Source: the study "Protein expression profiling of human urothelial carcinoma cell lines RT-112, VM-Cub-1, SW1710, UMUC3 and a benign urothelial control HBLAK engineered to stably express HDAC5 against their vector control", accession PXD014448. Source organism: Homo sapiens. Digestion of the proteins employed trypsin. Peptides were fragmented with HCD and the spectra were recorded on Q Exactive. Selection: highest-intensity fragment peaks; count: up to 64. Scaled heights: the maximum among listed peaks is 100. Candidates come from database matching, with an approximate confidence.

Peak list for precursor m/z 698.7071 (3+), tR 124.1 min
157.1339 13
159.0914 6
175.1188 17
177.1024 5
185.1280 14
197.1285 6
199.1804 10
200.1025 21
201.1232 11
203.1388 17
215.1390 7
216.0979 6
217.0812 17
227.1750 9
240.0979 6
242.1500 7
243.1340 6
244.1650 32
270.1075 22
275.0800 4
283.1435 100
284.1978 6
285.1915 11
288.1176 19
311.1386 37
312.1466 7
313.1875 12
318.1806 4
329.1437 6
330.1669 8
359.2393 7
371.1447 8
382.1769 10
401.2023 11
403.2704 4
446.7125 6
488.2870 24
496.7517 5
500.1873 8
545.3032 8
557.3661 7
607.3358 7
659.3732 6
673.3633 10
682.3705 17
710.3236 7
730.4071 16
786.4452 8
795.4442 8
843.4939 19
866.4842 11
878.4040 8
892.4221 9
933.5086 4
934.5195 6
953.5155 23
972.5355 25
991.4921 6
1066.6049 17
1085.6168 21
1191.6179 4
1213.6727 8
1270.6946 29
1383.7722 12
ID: YFASEIIGFLSAIGHPFPK (confidence 99%)
Mass error: +0.4 ppm; Share of listed intensity explained: 61%; Cleavages seen: 12 of 18; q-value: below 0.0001; Precursor neutral mass: 2093.099 Da
Labelled peaks: 157.1339 = int(AI-28), 185.1280 = int(AI), 199.1804 = int(II-28), 201.1232 = int(LS), 215.1390 = int(EI-28), 217.0812 = int(SE), 227.1750 = int(II), 242.1500 = int(AIG), 243.1340 = int(EI), 244.1650 = y2, 270.1075 = int(ASE-18), 283.1435 = a2, 284.1978 = int(IIG), 288.1176 = int(ASE), 311.1386 = b2, 318.1806 = int(IGF), 330.1669 = int(SEI), 382.1769 = b3, 401.2023 = int(ASEI), 488.2870 = y4, 607.3358 = y11(2+), 682.3705 = y6, 795.4442 = y7, 866.4842 = y8, 953.5155 = y9, 1066.6049 = y10, 1213.6727 = y11, 1270.6946 = y12, 1383.7722 = y13
Probable co-eluting peptide: NTVLC(cam)NVVEQFLQADLAR (3+, m/z 697.36): 175.1188 = y1, 216.0979 = b2, 359.2393 = y3, 545.3032 = y5, 673.3633 = y6, 786.4452 = y7, 933.5086 = y8